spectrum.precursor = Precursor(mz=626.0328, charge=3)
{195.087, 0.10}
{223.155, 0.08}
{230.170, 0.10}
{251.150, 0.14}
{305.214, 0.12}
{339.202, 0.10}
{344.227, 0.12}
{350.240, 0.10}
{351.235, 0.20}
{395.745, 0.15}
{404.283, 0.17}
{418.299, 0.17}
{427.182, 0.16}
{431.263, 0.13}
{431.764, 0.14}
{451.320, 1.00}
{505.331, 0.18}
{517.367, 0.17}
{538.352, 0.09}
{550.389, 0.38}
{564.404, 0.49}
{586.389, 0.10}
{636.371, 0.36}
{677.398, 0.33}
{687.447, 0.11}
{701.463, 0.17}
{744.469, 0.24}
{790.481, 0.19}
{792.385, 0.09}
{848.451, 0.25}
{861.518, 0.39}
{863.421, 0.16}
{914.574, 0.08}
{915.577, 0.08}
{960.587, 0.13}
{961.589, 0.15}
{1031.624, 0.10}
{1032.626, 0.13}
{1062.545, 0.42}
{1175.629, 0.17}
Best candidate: (tmtpro)-ISMPDVDLHLK(tmtpro)
P(correct): 99%
Next best: nothing close
Mass error: -1.0 ppm
Intensity explained: 49%
Cleavages seen: 8 of 10
Source protein: Neuroblast differentiation-associated protein AHNAK (AHNAK, Q09666)
Observed mass: 1875.077 Da
Marked peaks:
223.155 LH-CO internal
251.150 LH internal
305.214 intact tag
351.235 y3++
418.299 b1
427.182 PDVD internal
451.320 y1
505.331 b2
564.404 y2
636.371 b3
701.463 y3
848.451 b5
1062.545 b7
1175.629 b8
Likely also present: (tmtpro)-VLC(cam)LAVAVGHVK(tmtpro) (3+), giving b2 517.367, y2 550.389, b3 677.398, y3 687.447, y4 744.469, b4 790.481, b5 861.518, y6 914.574, b6 960.587, b7 1031.624

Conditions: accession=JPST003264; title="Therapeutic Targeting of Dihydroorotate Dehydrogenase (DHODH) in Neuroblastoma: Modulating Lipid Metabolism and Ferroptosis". Biological source: Homo sapiens. Conditions of this sample: strain: SK-N-BE(2)C; material: cells; medium: DMEM with 10% fetal bovine serum; mixed conditions: Regorafenib vs DMSO vehicle, DHODH shRNA knockdown vs LacZ control; fraction: fraction 7. Digest: trypsin. MS instrument: Orbitrap Fusion Lumos | fragmentation: HCD.